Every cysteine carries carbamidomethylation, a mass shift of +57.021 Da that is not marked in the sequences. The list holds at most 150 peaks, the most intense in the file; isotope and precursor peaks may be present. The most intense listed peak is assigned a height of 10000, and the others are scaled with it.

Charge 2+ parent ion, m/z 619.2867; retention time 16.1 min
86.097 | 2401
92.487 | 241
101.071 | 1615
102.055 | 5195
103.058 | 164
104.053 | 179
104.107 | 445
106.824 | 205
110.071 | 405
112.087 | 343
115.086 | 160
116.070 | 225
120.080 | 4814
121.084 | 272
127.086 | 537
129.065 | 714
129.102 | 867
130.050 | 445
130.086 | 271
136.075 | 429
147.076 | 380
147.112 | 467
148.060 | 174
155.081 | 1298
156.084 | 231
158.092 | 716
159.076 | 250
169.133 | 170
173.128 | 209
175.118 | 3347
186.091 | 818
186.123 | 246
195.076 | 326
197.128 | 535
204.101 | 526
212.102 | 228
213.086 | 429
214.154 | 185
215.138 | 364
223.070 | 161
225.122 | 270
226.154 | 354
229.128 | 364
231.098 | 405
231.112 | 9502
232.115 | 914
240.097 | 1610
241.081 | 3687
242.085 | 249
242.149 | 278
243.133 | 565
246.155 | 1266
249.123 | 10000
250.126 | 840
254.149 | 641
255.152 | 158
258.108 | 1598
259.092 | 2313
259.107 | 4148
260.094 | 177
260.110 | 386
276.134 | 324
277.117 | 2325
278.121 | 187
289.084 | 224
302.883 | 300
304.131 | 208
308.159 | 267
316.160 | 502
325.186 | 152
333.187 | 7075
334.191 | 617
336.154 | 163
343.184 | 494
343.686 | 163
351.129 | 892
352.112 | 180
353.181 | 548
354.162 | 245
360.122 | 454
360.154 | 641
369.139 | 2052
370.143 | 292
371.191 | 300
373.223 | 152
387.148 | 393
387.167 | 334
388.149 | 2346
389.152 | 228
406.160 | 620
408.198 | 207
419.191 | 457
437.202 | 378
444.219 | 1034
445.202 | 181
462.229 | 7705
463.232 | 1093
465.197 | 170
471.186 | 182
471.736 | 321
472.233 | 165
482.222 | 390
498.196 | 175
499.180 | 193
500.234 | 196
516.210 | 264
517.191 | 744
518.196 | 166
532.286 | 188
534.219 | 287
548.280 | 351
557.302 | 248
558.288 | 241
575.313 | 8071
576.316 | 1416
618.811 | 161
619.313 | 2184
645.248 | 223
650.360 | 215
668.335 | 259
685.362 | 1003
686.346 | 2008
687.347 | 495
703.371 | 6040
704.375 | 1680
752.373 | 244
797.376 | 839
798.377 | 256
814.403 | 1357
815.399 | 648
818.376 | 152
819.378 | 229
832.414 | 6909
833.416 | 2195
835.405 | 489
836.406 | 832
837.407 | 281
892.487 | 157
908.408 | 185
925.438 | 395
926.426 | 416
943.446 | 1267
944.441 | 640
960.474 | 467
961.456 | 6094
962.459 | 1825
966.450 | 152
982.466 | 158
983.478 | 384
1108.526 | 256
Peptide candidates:
1. EFQ[Deamidated]EQLESAR | 99%
Modifications: deamidation on Q3
Mass error: -2.7 ppm
Matched intensity: 75%
Source protein: Methylcrotonoyl-CoA carboxylase subunit alpha, mitochondrial (Mccc1, Q99MR8)
Residues: 219-228
Species: Mus musculus
Ion assignments: 175.118 [y1] | 246.155 [y2] | 333.187 [y3] | 462.229 [y4] | 575.313 [y5] | 703.371 [y6] | 832.414 [y7] | 961.456 [y8] | 1108.526 [y9] | 277.117 [b2] | 406.160 [b3] | 158.092 [y1-NH3] | 229.128 [y2-NH3] | 316.160 [y3-NH3] | 444.219 [y4-H2O] | 445.202 [y4-NH3] | 557.302 [y5-H2O] | 558.288 [y5-NH3] | 685.362 [y6-H2O] | 686.346 [y6-NH3] | 343.184 [y6-H2O 2+] | 814.403 [y7-H2O] | 408.198 [y7-NH3 2+] | 943.446 [y8-H2O] | 259.107 [b2-H2O] | 388.149 [b3-H2O] | 517.191 [b4-H2O] | 645.248 [b5-H2O] | 102.055 [a1] | 249.123 [a2] | 159.076 [internal SA] | 214.154 [internal QL-CO] | 215.138 [internal LE-CO] | 225.122 [internal LE-H2O] | 231.098 [internal Q[Deamidated]E-CO] | 240.097 [internal EQ-H2O] | 241.081 [internal Q[Deamidated]E-H2O] | 242.149 [internal QL] | 243.133 [internal LE] | 258.108 [internal EQ] | 259.092 [internal Q[Deamidated]E] | 353.181 [internal EQL-H2O] | 369.139 [internal Q[Deamidated]EQ-H2O] | 371.191 [internal EQL] | 387.148 [internal Q[Deamidated]EQ] | 500.234 [internal Q[Deamidated]EQL] | 534.219 [internal FQ[Deamidated]EQ] | 86.097 [imm(L/I)] | 101.071 [imm(Q)] | 112.087 [imm(R-NH3)] | 120.080 [imm(F)] | 103.058 [a1 iso1] | 121.084 [imm(F) iso1] | 242.085 [internal Q[Deamidated]E-H2O iso1] | 250.126 [a2 iso1] | 260.094 [internal Q[Deamidated]E iso1] | 260.110 [b2-H2O iso1] | 278.121 [b2 iso1] | 334.191 [y3 iso1] | 343.686 [y6-H2O 2+ iso1] | 370.143 [internal Q[Deamidated]EQ-H2O iso1] | 389.152 [b3-H2O iso1] | 463.232 [y4 iso1] | 518.196 [b4-H2O iso1] | 576.316 [y5 iso1] | 687.347 [y6-NH3 iso1] | 704.375 [y6 iso1] | 833.416 [y7 iso1] | 944.441 [y8-H2O iso1] | 962.459 [y8 iso1]

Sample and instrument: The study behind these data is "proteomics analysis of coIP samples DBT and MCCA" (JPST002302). Species: Mus musculus. The sample: genotype: wild type; treatment: anti-MCCA antibody pull-down. The proteins were cleaved with trypsin. Instrument: Q Exactive; fragmentation: HCD.